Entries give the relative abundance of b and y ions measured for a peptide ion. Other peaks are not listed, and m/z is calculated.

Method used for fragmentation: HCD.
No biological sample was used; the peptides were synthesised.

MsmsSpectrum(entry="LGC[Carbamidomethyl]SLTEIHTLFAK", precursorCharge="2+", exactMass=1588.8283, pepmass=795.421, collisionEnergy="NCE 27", peak_list=[(147.113, 19.1, "y1"), (171.113, 3.2, "b2"), (218.150, 28.6, "y2"), (331.143, 31.9, "b3"), (365.218, 30.7, "y3"), (418.175, 12.7, "b4"), (478.302, 11.1, "y4"), (530.295, 3.7, "y9²⁺"), (531.260, 9.9, "b5"), (556.774, 3.2, "b10²⁺"), (579.350, 21.2, "y5"), (586.837, 4.0, "y10²⁺"), (630.353, 14.7, "y11²⁺"), (632.307, 4.9, "b6"), (710.369, 51.6, "y12²⁺"), (716.409, 47.5, "y6"), (722.369, 3.4, "b13²⁺"), (738.879, 56.0, "y13²⁺"), (761.350, 9.0, "b7"), (829.493, 28.8, "y7"), (874.434, 7.5, "b8"), (958.536, 39.7, "y8"), (1011.493, 14.8, "b9"), (1059.583, 100.0, "y9"), (1112.541, 6.9, "b10"), (1172.667, 30.1, "y10"), (1225.625, 11.7, "b11"), (1259.699, 36.5, "y11"), (1372.693, 16.7, "b12"), (1443.730, 11.6, "b13"), (1476.752, 4.1, "y13")])

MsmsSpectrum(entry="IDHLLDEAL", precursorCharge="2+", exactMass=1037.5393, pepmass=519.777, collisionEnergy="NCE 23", peak_list=[(132.102, 57.3, "y1"), (203.139, 25.0, "y2"), (229.118, 1.3, "b2"), (332.182, 1.3, "y3"), (354.190, 2.9, "b6²⁺"), (366.177, 3.1, "b3"), (418.711, 10.8, "b7²⁺"), (447.209, 1.8, "y4"), (454.230, 21.9, "b8²⁺"), (479.261, 6.6, "b4"), (560.293, 0.8, "y5"), (592.345, 11.7, "b5"), (707.372, 13.0, "b6"), (836.415, 56.1, "b7"), (907.452, 100.0, "b8"), (925.463, 1.8, "y8")])

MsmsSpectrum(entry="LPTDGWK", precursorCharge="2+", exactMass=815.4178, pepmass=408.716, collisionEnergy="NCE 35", peak_list=[(147.113, 15.6, "y1"), (211.144, 6.5, "b2"), (333.192, 5.0, "y2"), (352.174, 100.0, "y6²⁺"), (390.214, 20.8, "y3"), (427.219, 1.3, "b4"), (505.241, 16.6, "y4"), (606.288, 48.0, "y5"), (703.341, 58.4, "y6")])

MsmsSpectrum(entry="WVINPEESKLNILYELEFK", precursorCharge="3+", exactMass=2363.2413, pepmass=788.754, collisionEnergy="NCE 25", peak_list=[(147.113, 1.6, "y1"), (286.155, 43.4, "b2"), (294.181, 5.8, "y2"), (399.239, 8.0, "b3"), (423.224, 2.6, "y3"), (513.282, 6.5, "b4"), (536.308, 2.8, "y4"), (655.841, 1.6, "b11²⁺"), (665.350, 3.1, "y5"), (705.406, 1.2, "y11²⁺"), (712.383, 1.5, "b12²⁺"), (739.377, 0.7, "b6"), (748.922, 2.6, "y12²⁺"), (813.443, 3.5, "y13²⁺"), (828.414, 14.4, "y6"), (850.456, 0.7, "b14²⁺"), (868.420, 0.8, "b7"), (877.964, 3.2, "y14²⁺"), (914.978, 1.0, "b15²⁺"), (926.491, 90.1, "y15²⁺"), (941.498, 13.3, "y7"), (983.512, 59.2, "y16²⁺"), (1040.054, 100.0, "y17²⁺"), (1054.582, 3.4, "y8"), (1089.588, 14.8, "y18²⁺"), (1109.575, 0.7, "b18²⁺"), (1168.625, 7.3, "y9"), (1281.709, 6.0, "y10"), (1409.804, 1.3, "y11"), (1496.836, 2.6, "y12"), (1625.879, 1.0, "y13"), (1851.974, 0.7, "y15")])

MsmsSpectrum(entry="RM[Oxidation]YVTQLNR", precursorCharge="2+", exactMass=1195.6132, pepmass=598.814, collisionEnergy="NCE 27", peak_list=[(175.119, 100.0, "y1"), (289.162, 10.2, "y2"), (304.144, 9.3, "b2"), (398.195, 7.9, "b6²⁺"), (402.246, 6.8, "y3"), (467.207, 8.7, "b3"), (511.758, 10.0, "b8²⁺"), (520.763, 8.0, "y8²⁺"), (631.352, 15.7, "y5"), (667.323, 17.3, "b5"), (730.421, 13.1, "y6"), (795.382, 37.0, "b6"), (893.484, 26.1, "y7"), (908.466, 29.4, "b7"), (1022.509, 49.8, "b8"), (1040.519, 44.5, "y8")])

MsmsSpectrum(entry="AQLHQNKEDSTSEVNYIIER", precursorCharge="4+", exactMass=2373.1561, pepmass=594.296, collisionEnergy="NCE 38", peak_list=[(175.119, 48.8, "y1"), (200.103, 23.1, "b2"), (304.162, 15.7, "y2"), (313.187, 8.1, "b3"), (417.246, 100.0, "y3"), (450.246, 11.3, "b4"), (475.246, 2.3, "b8²⁺"), (518.277, 4.5, "y8²⁺"), (530.330, 61.8, "y4"), (532.760, 5.4, "b9²⁺"), (576.276, 5.2, "b10²⁺"), (578.305, 9.2, "b5"), (626.799, 4.0, "b11²⁺"), (653.313, 3.1, "b17³⁺"), (670.315, 11.1, "b12²⁺"), (693.393, 37.0, "y5"), (734.837, 10.6, "b13²⁺"), (784.371, 4.7, "b14²⁺"), (807.436, 27.2, "y6"), (820.442, 4.4, "b7"), (841.392, 3.6, "b15²⁺"), (841.915, 4.4, "y14²⁺"), (906.504, 3.6, "y7"), (1064.512, 4.3, "b9"), (1252.592, 2.8, "b11")])

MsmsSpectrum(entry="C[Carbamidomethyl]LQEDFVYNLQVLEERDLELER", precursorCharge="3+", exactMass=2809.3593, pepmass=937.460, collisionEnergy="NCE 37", peak_list=[(175.119, 100.0, "y1"), (274.122, 58.8, "b2"), (402.181, 37.1, "b3"), (417.246, 32.3, "y3"), (659.372, 60.1, "y5"), (878.465, 33.5, "y14²⁺"), (959.997, 39.6, "y15²⁺"), (1009.531, 28.0, "y16²⁺"), (1083.066, 26.3, "y17²⁺"), (1140.579, 15.9, "y18²⁺"), (1205.100, 21.2, "y19²⁺")])

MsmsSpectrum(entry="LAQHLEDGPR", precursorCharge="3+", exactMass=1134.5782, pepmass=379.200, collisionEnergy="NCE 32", peak_list=[(136.589, 0.3, "y2²⁺"), (175.119, 13.0, "y1"), (185.128, 4.7, "b2"), (225.627, 0.3, "b4²⁺"), (272.172, 5.0, "y2"), (287.135, 0.2, "y5²⁺"), (329.193, 100.0, "y3"), (343.677, 0.2, "y6²⁺"), (412.206, 54.9, "y7²⁺"), (444.220, 17.8, "y4"), (450.246, 4.5, "b4"), (476.236, 0.8, "y8²⁺"), (511.754, 9.2, "y9²⁺"), (563.330, 0.4, "b5"), (573.263, 43.1, "y5"), (686.347, 58.3, "y6"), (823.406, 29.1, "y7"), (951.464, 0.3, "y8")])

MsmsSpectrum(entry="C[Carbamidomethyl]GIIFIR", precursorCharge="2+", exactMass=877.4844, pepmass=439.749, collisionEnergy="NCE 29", peak_list=[(175.119, 18.1, "y1"), (218.059, 50.1, "b2"), (274.681, 1.9, "y4²⁺"), (288.203, 9.5, "y2"), (331.143, 38.4, "b3"), (435.271, 56.3, "y3"), (444.228, 1.7, "b4"), (548.355, 100.0, "y4"), (661.440, 34.8, "y5"), (718.461, 40.4, "y6")])

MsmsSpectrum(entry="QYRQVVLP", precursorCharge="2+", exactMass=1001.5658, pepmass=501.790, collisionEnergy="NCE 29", peak_list=[(116.071, 96.7, "y1"), (229.155, 32.4, "y2"), (288.648, 1.2, "b4²⁺"), (338.182, 31.0, "b5²⁺"), (387.716, 15.4, "b6²⁺"), (448.230, 3.0, "b3"), (576.289, 5.9, "b4"), (675.357, 42.5, "b5"), (774.426, 100.0, "b6"), (887.510, 100.0, "b7")])

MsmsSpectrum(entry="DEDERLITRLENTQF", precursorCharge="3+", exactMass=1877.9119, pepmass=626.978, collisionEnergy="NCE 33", peak_list=[(166.086, 100.0, "y1"), (245.077, 14.4, "b2"), (294.145, 2.9, "y2"), (323.127, 1.3, "b5²⁺"), (360.104, 3.0, "b3"), (379.669, 2.0, "b6²⁺"), (564.786, 7.8, "b9²⁺"), (621.328, 7.0, "b10²⁺"), (645.247, 3.9, "b5"), (685.849, 29.4, "b11²⁺"), (742.871, 55.6, "b12²⁺"), (758.332, 6.1, "b6"), (760.415, 2.0, "y12²⁺"), (793.394, 32.7, "b13²⁺"), (817.928, 1.6, "y13²⁺"), (857.424, 40.5, "b14²⁺"), (871.416, 2.0, "b7")])

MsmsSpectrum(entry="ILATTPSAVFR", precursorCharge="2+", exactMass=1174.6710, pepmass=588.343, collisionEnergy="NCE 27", peak_list=[(175.119, 1.8, "y1"), (227.175, 67.6, "b2"), (298.213, 19.4, "b3"), (322.187, 2.4, "y2"), (338.692, 6.4, "y6²⁺"), (389.216, 4.2, "y7²⁺"), (399.260, 6.9, "b4"), (421.256, 1.1, "y3"), (439.740, 0.7, "y8²⁺"), (475.259, 1.0, "y9²⁺"), (492.293, 0.9, "y4"), (500.308, 4.4, "b5"), (531.801, 2.7, "y10²⁺"), (676.378, 92.5, "y6"), (777.425, 28.8, "y7"), (854.498, 0.1, "b9"), (878.473, 40.9, "y8"), (949.510, 100.0, "y9"), (1062.594, 6.5, "y10")])

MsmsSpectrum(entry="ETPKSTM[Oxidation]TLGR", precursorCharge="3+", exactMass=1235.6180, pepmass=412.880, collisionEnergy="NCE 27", peak_list=[(175.119, 20.1, "y1"), (231.098, 9.1, "b2"), (232.140, 39.5, "y2"), (345.224, 39.8, "y3"), (446.272, 54.9, "y4"), (455.245, 21.7, "y8²⁺"), (456.245, 5.4, "b4"), (503.771, 100.0, "y9²⁺"), (554.295, 4.9, "y10²⁺"), (694.355, 4.3, "y6"), (781.387, 34.9, "y7")])